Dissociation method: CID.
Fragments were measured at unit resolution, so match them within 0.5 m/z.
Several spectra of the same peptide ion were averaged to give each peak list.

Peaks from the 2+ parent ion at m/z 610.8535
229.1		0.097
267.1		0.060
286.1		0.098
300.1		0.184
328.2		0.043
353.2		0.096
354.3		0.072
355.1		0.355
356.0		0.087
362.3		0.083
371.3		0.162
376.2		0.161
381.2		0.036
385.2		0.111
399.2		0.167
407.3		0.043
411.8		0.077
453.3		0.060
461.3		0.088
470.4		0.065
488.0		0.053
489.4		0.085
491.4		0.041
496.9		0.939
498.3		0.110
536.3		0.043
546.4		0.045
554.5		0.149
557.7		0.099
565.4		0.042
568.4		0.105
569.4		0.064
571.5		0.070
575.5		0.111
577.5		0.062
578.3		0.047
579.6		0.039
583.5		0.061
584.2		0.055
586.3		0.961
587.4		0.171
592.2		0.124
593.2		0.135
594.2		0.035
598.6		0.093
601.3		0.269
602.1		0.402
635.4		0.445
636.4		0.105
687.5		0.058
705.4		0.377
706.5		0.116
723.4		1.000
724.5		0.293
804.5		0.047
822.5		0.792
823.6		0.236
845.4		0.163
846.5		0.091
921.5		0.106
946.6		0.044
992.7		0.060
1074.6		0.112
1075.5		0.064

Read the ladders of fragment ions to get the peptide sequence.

The precursor m/z of 610.8535 at charge 2+ translates to a neutral mass of 1219.692 Da.

Stepping through the y ions from the C-terminus, beginning from water plus a proton (19.018):
y? 376.2: +357.2 = a gap of unknown composition
y? 489.4: +113.2 = L/I
y? 586.3: +96.9 = P
y? 723.4: +137.1 = H
y? 822.5: +99.1 = V
y? 921.5: +99.0 = V
y? 992.7: +71.2 = A
Remainder from the last y ion to MH+: 228.0 = perhaps D + L/I, or E + V, or M + P, or N + N (order unknown)

b ladder, read from the N-terminal end, beginning with a proton (1.007):
b2 229.1: +228.1 = perhaps D + L/I, or E + V, or M + P, or N + N (order unknown)
b3 300.1: +71.0 = A
b4 399.2: +99.1 = V
b5 498.3: +99.1 = V
b6 635.4: +137.1 = H
b8 845.4: +210.0 = perhaps L/I + P (order unknown)
b9 946.6: +101.2 = T
b10 1074.6: +128.0 = K/Q
Last b ion to MH+ minus water: 128.1 = K/Q

The steps fix [228.1 Da]AVVHPLT(K/Q)(K/Q), where a mass stands for residues that they leave open. Leu and Ile weigh the same, so both are written L.

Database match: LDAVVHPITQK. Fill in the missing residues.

Gap 228.1 -> LD (228.111)
The peptide's calculated mass is 1219.692 Da.

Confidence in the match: 0.99
Explained peaks: 229.1 -> b2, 300.1 -> b3, 353.2 -> y6-H2O 2+, 362.3 -> y6 2+, 371.3 -> a4, 376.2 -> y3, 381.2 -> b4-H2O, 399.2 -> b4, 411.8 -> y7 2+, 461.3 -> y8 2+, 489.4 -> y4, 496.9 -> y9 2+, 498.3 -> b5, 554.5 -> y10 2+, 586.3 -> y5, 587.4 -> y5 iso1, 602.1 -> prec-H2O 2+, 635.4 -> b6, 636.4 -> b6 iso1, 723.4 -> y6, 724.5 -> y6 iso1, 804.5 -> y7-H2O, 822.5 -> y7, 823.6 -> y7 iso1, 845.4 -> b8, 846.5 -> b8 iso1, 921.5 -> y8, 946.6 -> b9, 992.7 -> y9, 1074.6 -> b10, 1075.5 -> b10 iso1